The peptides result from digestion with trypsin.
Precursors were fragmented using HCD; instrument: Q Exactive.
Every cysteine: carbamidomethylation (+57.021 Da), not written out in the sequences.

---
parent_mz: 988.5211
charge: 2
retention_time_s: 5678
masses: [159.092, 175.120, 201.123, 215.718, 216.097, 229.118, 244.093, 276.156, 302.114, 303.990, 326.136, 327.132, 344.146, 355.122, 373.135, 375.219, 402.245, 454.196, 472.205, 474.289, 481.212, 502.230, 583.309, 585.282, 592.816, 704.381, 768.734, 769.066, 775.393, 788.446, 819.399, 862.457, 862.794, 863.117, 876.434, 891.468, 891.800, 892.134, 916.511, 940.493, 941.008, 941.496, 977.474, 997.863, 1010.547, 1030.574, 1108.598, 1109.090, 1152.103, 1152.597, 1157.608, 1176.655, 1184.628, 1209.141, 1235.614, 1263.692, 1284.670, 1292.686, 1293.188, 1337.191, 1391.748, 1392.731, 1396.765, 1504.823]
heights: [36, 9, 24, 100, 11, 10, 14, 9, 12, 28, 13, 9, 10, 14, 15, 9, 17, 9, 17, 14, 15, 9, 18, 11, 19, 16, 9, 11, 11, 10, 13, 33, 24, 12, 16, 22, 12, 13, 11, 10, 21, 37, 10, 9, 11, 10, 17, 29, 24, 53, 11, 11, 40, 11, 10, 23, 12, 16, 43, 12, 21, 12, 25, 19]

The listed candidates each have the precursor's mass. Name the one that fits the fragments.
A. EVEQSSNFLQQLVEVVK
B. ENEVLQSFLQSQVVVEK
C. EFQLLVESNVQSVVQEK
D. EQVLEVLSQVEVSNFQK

B: ENEVLQSFLQSQVVVEK.

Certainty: 0.99
Assigned peaks: {"216.097": "a2", "244.093": "b2", "276.156": "y2", "355.122": "b3-H2O", "373.135": "b3", "375.219": "y3", "454.196": "b4-H2O", "472.205": "b4", "474.289": "y4", "585.282": "b5", "788.446": "y7", "916.511": "y8", "1176.655": "y10", "1263.692": "y11", "1391.748": "y12", "1504.823": "y13"}